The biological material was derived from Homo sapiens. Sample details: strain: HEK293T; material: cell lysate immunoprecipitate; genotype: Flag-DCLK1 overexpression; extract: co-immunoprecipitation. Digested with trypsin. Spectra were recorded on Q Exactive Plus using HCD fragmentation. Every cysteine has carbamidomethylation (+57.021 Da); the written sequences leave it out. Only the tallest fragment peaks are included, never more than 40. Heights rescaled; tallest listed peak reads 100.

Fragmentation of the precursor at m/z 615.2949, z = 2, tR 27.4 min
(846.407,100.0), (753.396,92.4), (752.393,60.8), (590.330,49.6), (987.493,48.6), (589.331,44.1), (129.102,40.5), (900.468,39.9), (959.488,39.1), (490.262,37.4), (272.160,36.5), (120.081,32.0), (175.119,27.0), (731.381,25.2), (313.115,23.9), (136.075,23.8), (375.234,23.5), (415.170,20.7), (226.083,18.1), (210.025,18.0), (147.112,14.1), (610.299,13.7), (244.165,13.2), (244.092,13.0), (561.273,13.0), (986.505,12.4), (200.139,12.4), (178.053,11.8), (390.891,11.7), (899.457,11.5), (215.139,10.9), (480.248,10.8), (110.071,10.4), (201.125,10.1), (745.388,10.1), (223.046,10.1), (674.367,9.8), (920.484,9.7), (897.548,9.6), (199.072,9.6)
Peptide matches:
1) ENSFYVDTVR, 0.99
Explained intensity: 32%
Backbone bonds with an ion: 7 of 9
From protein: DNA polymerase epsilon catalytic subunit A (POLE, Q07864)
Location: 750-759
Observed mass: 1228.575 Da
Peak identities: 175.119 y1, 375.234 y3, 490.262 y4, 589.331 y5, 752.393 y6, 899.457 y7, 986.505 y8, 244.092 b2, 226.083 b2-H2O, 313.115 b3-H2O, 120.081 imm(F), 136.075 imm(Y)